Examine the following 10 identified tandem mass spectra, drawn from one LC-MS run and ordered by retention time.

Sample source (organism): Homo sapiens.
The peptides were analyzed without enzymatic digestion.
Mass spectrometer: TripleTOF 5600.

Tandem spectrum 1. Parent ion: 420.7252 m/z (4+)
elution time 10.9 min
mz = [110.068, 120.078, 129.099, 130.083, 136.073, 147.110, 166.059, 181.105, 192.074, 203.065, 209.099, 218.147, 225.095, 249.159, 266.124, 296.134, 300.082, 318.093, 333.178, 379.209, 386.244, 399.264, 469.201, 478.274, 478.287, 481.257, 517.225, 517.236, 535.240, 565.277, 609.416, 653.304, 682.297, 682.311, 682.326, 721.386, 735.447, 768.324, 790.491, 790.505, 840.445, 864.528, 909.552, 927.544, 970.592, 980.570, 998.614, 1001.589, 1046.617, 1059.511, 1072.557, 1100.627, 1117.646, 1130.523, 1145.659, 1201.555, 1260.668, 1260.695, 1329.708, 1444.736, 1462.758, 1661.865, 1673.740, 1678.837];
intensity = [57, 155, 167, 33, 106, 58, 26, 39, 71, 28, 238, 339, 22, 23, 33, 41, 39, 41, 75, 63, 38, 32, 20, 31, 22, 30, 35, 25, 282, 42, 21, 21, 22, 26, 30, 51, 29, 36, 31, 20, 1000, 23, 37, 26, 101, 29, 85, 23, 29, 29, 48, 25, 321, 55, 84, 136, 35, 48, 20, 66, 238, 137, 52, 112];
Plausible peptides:
1. AHSGKIKIYFDSDAK (0.99)
Molecular formula: C76H118N20O23 | Calculated monoisotopic mass: 1678.8679 Da | Source protein: Mucolipin-2 (MCOLN2, Q8IZK6) | Residues whose order the peaks leave open: A1-H2, G4-K5, I6-Y9
Assignments: 840.45 [parent^2], 218.15 [y2], 1117.65 [a10], 535.24 [y5], 1462.76 [b13], 209.10 [b2], 120.08 [immonium F], 136.07 [immonium Y], 970.59 [a9], 998.61 [b9], 1145.66 [b10], 333.18 [y3], 1444.74 [b13-18], 147.11 [y1], 296.13 [b3], 318.09 [internal-DSD], 300.08 [internal-DSD-18], 181.11 [a2], 386.24 [internal-SGKI], 517.23 [y5-18], 1260.67 [b11], 130.08 [y1-17], 481.26 [b5], 980.57 [b9-18], 682.31 [y6], 1329.71 [b12-18]

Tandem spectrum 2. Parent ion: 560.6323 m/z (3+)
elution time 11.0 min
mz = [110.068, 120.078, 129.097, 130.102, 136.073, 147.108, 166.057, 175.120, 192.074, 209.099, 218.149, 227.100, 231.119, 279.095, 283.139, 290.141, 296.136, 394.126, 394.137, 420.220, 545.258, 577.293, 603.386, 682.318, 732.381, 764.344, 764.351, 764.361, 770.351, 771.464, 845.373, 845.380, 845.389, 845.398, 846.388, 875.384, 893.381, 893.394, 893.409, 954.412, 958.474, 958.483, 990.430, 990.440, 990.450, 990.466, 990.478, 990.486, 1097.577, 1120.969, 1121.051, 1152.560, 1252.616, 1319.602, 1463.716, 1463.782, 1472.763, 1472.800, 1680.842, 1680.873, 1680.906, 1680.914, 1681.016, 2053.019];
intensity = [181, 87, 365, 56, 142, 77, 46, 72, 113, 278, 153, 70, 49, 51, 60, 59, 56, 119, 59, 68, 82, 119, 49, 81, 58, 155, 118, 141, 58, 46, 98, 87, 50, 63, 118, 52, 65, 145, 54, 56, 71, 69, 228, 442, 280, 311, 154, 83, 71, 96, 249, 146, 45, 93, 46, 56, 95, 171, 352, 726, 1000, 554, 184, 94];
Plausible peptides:
1. AHSGKIKIYFDSDAK (0.90)
Molecular formula: C76H118N20O23 | Calculated monoisotopic mass: 1678.8679 Da | Source protein: Mucolipin-2 (MCOLN2, Q8IZK6) | Residues whose order the peaks leave open: A1-H2, G4-K7, F10-D11, S12-D13
Assignments: 209.10 [b2], 218.15 [y2], 136.07 [immonium Y], 577.29 [b6-17], 845.37 [y7], 120.08 [immonium F], 682.32 [y6], 147.11 [y1], 958.47 [y8], 420.22 [y4], 296.14 [b3]

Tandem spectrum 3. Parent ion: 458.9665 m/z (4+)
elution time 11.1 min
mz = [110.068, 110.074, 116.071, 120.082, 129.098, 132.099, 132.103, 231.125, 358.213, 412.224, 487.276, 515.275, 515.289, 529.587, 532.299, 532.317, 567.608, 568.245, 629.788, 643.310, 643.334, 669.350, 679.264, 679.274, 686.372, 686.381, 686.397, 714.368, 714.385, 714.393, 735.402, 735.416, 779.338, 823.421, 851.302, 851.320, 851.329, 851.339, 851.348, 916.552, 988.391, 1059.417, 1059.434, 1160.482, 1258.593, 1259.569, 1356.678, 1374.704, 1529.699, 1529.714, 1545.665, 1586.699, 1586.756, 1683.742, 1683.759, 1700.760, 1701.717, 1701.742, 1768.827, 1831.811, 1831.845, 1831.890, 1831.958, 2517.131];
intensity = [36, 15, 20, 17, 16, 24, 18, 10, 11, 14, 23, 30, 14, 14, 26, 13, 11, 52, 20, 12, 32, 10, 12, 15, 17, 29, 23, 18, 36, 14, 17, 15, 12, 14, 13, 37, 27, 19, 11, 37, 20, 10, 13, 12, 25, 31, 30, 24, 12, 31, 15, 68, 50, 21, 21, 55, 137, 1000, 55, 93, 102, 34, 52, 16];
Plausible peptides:
1. RPGGFQAHYRDEDGDL (0.90)
Molecular formula: C78H113N25O27 | Calculated monoisotopic mass: 1831.8238 Da | Source protein: Sequestosome-1 (SQSTM1, Q13501) | Residues whose order the peaks leave open: R1-F5, H8-D11, E12-D13
Assignments: 1701.74 [b15], 1586.70 [b14], 643.33 [b6], 515.28 [b5], 487.28 [a5], 1683.74 [b15-18], 714.37 [b7], 132.10 [y1], 120.08 [immonium F], 686.37 [a7], 110.07 [immonium H], 529.59 [b14^3], 1529.70 [b13], 643.31 [b11^2]

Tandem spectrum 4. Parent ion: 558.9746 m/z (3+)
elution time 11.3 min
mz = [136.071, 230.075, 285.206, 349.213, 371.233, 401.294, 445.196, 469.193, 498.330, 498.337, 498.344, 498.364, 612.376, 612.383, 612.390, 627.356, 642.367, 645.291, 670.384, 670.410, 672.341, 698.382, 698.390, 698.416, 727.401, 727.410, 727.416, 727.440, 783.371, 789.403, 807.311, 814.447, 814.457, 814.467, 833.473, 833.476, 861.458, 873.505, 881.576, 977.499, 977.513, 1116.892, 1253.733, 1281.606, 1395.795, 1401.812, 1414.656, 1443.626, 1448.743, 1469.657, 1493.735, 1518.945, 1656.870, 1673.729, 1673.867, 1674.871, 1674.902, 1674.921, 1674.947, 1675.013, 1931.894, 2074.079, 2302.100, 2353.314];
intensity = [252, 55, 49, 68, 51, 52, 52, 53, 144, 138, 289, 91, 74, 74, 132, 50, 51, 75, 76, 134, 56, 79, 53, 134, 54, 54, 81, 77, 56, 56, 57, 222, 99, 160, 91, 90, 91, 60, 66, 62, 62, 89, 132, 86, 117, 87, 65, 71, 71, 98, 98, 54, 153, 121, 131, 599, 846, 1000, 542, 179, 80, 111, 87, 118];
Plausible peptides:
1. KRGVEGAYSDNPIIR (0.90)
Molecular formula: C72H119N23O23 | Calculated monoisotopic mass: 1673.8849 Da | Source protein: N-acetylglucosamine-1-phosphotransferase subunits alpha/beta (GNPTAB, Q3T906) | Residues whose order the peaks leave open: K1-R2, G3-G6, I13-R15
Assignments: 1674.90 [parent], 814.45 [y7], 498.34 [y4], 833.47 [a8], 861.46 [b8], 612.38 [y5], 977.50 [y8], 727.41 [y6], 698.39 [b7], 401.29 [y3], 627.36 [b6], 285.21 [b2]

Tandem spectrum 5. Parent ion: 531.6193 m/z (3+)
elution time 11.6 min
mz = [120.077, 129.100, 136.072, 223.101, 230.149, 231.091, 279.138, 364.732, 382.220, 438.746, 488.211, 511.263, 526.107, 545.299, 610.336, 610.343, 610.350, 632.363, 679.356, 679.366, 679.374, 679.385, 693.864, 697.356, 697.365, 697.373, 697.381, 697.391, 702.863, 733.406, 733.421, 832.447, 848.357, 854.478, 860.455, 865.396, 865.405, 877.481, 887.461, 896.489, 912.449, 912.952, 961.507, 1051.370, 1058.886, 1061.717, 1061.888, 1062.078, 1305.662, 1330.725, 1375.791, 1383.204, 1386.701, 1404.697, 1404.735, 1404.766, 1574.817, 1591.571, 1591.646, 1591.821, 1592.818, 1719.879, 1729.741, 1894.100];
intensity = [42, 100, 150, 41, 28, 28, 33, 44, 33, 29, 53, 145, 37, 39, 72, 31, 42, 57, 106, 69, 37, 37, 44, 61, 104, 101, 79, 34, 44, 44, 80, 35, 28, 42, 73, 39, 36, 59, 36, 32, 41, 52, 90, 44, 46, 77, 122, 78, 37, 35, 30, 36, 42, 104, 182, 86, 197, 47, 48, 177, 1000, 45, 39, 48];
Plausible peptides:
1. RPQEVSYTDTKVIG (0.99)
Molecular formula: C69H113N19O24 | Calculated monoisotopic mass: 1591.8206 Da | Source protein: Glycogen synthase kinase-3 beta (GSK3B, P49841) | Residues whose order the peaks leave open: R1-Q3, D9-K11, I13-G14
Assignments: 1592.82 [parent], 511.26 [b4], 679.36 [b6-18], 697.37 [b6], 1404.70 [b12], 961.51 [b8], 860.46 [b7], 610.34 [b5], 632.36 [y6], 702.86 [b12^2], 733.41 [y7], 693.86 [b12-18^2], 1386.70 [b12-18], 1305.66 [b11], 382.22 [b3], 896.49 [y8]

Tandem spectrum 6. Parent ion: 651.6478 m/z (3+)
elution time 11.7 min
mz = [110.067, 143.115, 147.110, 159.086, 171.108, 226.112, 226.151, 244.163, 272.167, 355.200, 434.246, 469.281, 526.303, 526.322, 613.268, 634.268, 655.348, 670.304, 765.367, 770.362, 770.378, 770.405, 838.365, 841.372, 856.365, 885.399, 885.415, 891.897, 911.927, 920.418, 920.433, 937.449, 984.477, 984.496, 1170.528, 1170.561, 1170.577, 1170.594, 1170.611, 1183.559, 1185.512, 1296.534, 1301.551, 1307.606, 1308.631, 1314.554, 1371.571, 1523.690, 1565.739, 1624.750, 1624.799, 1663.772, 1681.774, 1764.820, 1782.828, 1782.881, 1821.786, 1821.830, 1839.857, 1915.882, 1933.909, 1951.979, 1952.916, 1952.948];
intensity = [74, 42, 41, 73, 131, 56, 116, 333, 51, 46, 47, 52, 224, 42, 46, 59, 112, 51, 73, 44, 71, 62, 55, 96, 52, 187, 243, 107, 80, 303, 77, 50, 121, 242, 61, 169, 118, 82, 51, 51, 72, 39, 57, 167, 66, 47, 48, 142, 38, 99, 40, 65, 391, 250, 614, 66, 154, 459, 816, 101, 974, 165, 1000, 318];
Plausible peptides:
1. IGTGTSEHWVDDEGPQPK (0.99)
Molecular formula: C84H125N23O31 | Calculated monoisotopic mass: 1951.8912 Da | Source protein: Neurogenic locus notch homolog protein 2 (NOTCH2, Q04721) | Residues whose order the peaks leave open: S6-E7, P15-Q16
Assignments: 1952.92 [parent], 1839.86 [y17], 1782.83 [y16], 1681.77 [y15], 244.16 [y2], 920.42 [y17^2], 1764.82 [y16-18], 526.30 [y5], 885.40 [y8], 1307.61 [y11], 1821.79 [y17-18], 1523.69 [y13], 171.11 [b2], 984.48 [y9], 655.35 [y6], 891.90 [y16^2], 1624.75 [y14], 841.37 [y15^2], 911.93 [y17-17^2], 765.37 [b8-18], 1308.63 [y11 iso1], 1663.77 [y15-18], 1170.53 [y10], 469.28 [y4], 272.17 [b3], 1183.56 [b11], 355.20 [y3-17], 770.36 [y7], 143.12 [a2], 147.11 [y1]

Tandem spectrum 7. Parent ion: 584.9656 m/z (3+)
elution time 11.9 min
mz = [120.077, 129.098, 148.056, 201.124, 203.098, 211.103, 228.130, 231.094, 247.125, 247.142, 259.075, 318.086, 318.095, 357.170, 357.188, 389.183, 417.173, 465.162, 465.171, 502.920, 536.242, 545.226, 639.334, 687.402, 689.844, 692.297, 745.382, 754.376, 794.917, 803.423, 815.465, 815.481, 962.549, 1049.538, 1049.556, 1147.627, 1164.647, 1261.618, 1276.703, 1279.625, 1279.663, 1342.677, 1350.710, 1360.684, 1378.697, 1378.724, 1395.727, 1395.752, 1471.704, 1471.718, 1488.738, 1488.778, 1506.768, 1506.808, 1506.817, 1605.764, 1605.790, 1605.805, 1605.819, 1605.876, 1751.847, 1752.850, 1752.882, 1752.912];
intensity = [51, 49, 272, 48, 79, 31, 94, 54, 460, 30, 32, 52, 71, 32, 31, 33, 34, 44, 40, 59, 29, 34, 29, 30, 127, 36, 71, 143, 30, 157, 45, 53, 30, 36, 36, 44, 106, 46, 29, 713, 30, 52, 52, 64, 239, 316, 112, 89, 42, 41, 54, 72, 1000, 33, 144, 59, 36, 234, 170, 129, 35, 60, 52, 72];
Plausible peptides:
1. TEKKTVQFSDDVQVE (0.99)
Molecular formula: C75H121N19O29 | Calculated monoisotopic mass: 1751.8578 Da | Source protein: Signal transducing adapter molecule 1 (STAM, Q92783) | Residues whose order the peaks leave open: T1-E2, K3-V6
Assignments: 1506.77 [b13], 1279.63 [b11], 247.13 [y2], 148.06 [y1], 1378.70 [b12], 1605.81 [b14], 803.42 [b14^2], 689.84 [b12^2], 228.13 [internal-VQ], 203.10 [a2], 745.38 [b13-17^2], 318.10 [internal-SDD], 1360.68 [b12-18], 1752.85 [parent], 231.09 [b2], 1488.74 [b13-18], 201.12 [internal-TV], 1261.62 [b11-18], 815.47 [b7], 465.16 [internal-FSDD], 1049.56 [b9], 357.17 [y3-18], 687.40 [b6], 794.92 [b14-17^2], 962.55 [b8]

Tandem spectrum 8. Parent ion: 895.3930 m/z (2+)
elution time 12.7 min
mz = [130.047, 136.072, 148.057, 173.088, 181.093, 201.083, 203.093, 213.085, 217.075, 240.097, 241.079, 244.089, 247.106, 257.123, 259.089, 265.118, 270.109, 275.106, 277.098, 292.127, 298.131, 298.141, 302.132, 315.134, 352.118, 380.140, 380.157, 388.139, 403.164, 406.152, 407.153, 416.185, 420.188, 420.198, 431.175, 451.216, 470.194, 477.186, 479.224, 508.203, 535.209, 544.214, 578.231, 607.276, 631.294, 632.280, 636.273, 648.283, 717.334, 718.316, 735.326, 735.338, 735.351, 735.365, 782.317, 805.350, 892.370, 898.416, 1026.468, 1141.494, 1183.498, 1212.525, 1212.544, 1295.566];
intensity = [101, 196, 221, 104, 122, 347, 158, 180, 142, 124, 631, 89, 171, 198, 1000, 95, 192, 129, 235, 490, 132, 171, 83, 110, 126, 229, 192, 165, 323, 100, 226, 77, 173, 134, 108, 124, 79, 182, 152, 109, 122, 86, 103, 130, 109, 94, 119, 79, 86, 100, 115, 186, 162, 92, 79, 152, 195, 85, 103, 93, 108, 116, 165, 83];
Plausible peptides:
1. VSEYQQYQDATAEEE (0.99)
Molecular formula: C75H108N18O33 | Calculated monoisotopic mass: 1788.7326 Da | Residues whose order the peaks leave open: V1-Y4
Assignments: 259.09 [y2-18], 277.10 [y2], 148.06 [y1], 892.37 [y8], 477.19 [y4], 420.19 [internal-YQQ], 298.14 [b3-18], 388.14 [y3-18], 479.22 [b4], 607.28 [b5], 451.22 [a4], 1212.53 [b10], 735.33 [b6], 315.13 [internal-QDA], 508.20 [internal-SEYQ], 1183.50 [y10], 431.18 [internal-TAEE], 1026.47 [b8], 578.23 [y5], 130.05 [y1-18], 718.32 [b6-17], 406.15 [y3], 1141.49 [b9], 717.33 [b6-18], 898.42 [b7], 1295.57 [b11-18], 302.13 [internal-TAE], 416.19 [internal-QDAT]

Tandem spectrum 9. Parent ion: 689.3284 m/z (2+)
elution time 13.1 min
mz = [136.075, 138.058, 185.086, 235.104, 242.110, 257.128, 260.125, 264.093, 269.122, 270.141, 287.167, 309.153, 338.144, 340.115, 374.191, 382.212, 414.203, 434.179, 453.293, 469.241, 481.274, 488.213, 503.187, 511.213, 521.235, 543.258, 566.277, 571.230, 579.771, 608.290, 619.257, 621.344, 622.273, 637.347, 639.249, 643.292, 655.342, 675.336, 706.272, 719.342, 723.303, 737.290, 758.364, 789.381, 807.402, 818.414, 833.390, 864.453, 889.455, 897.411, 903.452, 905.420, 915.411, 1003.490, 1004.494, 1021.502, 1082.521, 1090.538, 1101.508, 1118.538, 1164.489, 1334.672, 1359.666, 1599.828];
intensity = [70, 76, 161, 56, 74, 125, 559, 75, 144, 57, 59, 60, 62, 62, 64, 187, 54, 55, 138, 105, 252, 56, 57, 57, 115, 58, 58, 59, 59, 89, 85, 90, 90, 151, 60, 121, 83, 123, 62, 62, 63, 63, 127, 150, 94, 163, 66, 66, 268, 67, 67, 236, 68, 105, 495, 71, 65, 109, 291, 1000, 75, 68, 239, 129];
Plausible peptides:
1. VPGGGISSYADNPSG (0.90)
Molecular formula: C58H88N16O23 | Calculated monoisotopic mass: 1376.6208 Da | Source protein: Ectonucleoside triphosphate diphosphohydrolase 2 (ENTPD2, Q9Y5L3) | Residues whose order the peaks leave open: V1-I6, P13-G15
Assignments: 1118.54 [b12], 260.13 [y3], 1004.49 [b11], 1101.51 [b12-17], 889.46 [b10], 481.27 [b6], 382.21 [internal-PGGGI], 818.41 [b9], 637.35 [b8-18], 453.29 [a6], 1090.54 [a12], 469.24 [internal-PGGGIS], 655.34 [b8], 1164.49 [y13-17], 242.11 [y3-18], 136.08 [immonium Y], 723.30 [y7], 706.27 [y7-17], 338.14 [internal-SSY]

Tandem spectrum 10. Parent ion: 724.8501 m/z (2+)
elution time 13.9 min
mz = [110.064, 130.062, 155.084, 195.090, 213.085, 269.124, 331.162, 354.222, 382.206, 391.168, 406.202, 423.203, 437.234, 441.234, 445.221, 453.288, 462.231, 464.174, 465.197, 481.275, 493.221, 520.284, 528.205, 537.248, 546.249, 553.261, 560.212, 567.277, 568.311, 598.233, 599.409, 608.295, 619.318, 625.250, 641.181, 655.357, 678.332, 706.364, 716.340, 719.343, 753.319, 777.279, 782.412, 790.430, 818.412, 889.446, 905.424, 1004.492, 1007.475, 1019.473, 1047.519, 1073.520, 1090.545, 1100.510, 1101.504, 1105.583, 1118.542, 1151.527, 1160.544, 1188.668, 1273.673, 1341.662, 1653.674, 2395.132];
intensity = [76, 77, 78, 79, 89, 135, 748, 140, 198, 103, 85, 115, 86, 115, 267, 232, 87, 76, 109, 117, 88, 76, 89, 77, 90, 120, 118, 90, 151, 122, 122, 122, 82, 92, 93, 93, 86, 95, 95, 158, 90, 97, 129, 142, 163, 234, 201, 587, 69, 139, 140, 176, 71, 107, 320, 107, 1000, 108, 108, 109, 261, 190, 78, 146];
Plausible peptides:
1. VPGGGISSYADNPSGA (0.90)
Molecular formula: C61H93N17O24 | Calculated monoisotopic mass: 1447.6579 Da | Source protein: Ectonucleoside triphosphate diphosphohydrolase 2 (ENTPD2, Q9Y5L3) | Residues whose order the peaks leave open: V1-I6, P13-A16
Assignments: 1118.54 [b12], 331.16 [y4], 1004.49 [b11], 1101.50 [b12-17], 445.22 [y5], 889.45 [b10], 453.29 [a6], 382.21 [internal-PGGGI], 1341.66 [b15-18], 818.41 [b9], 568.31 [b7], 269.12 [internal-PGGG], 560.21 [y6], 481.28 [b6], 1100.51 [b12-18], 777.28 [y8-17], 716.34 [parent-17^2], 655.36 [b8], 155.08 [internal-PG], 464.17 [internal-YADN]